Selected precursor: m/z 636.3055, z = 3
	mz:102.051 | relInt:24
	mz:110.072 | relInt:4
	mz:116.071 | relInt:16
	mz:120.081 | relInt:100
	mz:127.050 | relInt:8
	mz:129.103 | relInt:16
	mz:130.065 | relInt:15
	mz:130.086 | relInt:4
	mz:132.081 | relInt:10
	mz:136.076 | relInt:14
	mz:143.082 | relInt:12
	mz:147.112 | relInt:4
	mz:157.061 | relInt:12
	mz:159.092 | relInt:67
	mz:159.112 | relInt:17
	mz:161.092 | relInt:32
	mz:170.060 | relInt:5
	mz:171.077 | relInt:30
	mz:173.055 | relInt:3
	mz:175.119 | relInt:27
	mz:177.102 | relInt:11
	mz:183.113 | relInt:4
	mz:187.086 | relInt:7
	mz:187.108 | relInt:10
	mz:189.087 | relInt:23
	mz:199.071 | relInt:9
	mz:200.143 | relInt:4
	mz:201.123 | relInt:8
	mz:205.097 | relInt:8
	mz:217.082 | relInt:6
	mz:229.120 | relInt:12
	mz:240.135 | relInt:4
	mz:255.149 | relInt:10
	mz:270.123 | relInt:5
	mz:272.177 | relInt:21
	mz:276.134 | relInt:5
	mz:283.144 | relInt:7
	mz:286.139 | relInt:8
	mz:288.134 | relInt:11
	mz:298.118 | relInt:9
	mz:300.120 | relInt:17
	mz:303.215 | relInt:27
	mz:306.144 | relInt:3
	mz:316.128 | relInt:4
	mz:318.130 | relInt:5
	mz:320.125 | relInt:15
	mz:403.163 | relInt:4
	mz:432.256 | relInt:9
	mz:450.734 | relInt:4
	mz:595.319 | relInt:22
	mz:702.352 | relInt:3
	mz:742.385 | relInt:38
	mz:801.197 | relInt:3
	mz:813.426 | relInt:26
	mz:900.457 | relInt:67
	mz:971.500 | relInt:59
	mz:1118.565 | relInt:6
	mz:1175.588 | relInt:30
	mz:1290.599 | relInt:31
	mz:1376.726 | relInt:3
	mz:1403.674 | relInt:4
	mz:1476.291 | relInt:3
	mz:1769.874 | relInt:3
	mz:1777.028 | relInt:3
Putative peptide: TSEWLDGFASAFYEKR
Probability: 99%
Mods: none | Formula: C88H123N21O27 | Calculated mass: 1905.8897 Da | Precursor mass error: +2.6 ppm | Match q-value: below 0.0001 | Protein: Phosphate acetyltransferase (pta, A0A0B7GS72) | Protein positions: 74-89
Ion assignments: 175.119 (y1); 303.215 (y2); 432.256 (y3); 595.319 (y4); 742.385 (y5); 813.426 (y6); 900.457 (y7); 450.734 (y7++); 971.500 (y8); 1118.565 (y9); 1175.588 (y10); 1290.599 (y11); 702.352 (y12++); 189.087 (b2); 318.130 (b3); 171.077 (b2-H2O); 300.120 (b3-H2O); 161.092 (a2); 173.055 (int DG); 177.102 (int GF-CO); 199.071 (int SE-H2O); 201.123 (int LD-CO); 205.097 (int GF); 217.082 (int SE); 229.120 (int LD); 276.134 (int GFA); 286.139 (int LDG); 288.134 (int EW-CO); 298.118 (int EW-H2O); 306.144 (int FAS); 316.128 (int EW); 320.125 (int DGF); 403.163 (int SEW); 120.081 (imm(F)); 136.076 (imm(Y)); 159.092 (imm(W))

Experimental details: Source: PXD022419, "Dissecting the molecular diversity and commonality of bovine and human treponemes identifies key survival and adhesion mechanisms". Experimental condition: material: cell pellet. Digest: trypsin. Spectra from Q Exactive.